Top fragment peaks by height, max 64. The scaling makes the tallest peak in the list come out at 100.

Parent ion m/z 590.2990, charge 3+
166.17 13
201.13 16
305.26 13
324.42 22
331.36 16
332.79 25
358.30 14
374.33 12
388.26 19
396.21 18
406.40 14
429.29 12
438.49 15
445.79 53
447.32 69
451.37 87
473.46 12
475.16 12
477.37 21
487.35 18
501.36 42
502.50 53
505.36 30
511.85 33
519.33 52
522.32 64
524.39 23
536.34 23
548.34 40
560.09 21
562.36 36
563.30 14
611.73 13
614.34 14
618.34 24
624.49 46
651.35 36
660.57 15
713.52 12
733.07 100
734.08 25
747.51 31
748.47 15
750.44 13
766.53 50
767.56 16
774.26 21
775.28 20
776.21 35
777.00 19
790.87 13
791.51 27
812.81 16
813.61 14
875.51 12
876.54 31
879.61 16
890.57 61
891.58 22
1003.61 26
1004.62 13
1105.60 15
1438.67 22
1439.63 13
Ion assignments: y2 = 331.36, y2++ = 166.17, y4++ = 332.79, y7++ = 447.32, y8++ = 511.85, b2 = 505.36, b3 = 618.34, b4 = 747.51, b5 = 876.54, b8 = 1105.60, b10 = 1438.67, y3-NH3 = 429.29, b2-H2O = 487.35, a2 = 477.37, b4 M+1 = 748.47, b10 M+1 = 1439.63
Peptide: (+304.21)-SLIEEGGDW(+31.99)DRR
Match probability: 90%
Formula: C67[13C]7H117N22[15N]O27
Calculated monoisotopic mass: 1767.8694 Da
Precursor error: +3.2 ppm
Bonds covered: 6 of 11
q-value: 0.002
Stretches of unproven order: S1-L2, G6-D8, W9-D10

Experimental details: Species: Rattus rattus. Recorded for this sample: material: INS-1E insulinoma cells; strain: INS-1E. Enzyme used for proteolysis: trypsin. The peptide ions were fragmented by CID; the mass spectrometer was LTQ Orbitrap Velos. Fragment tolerance: 0.5 m/z.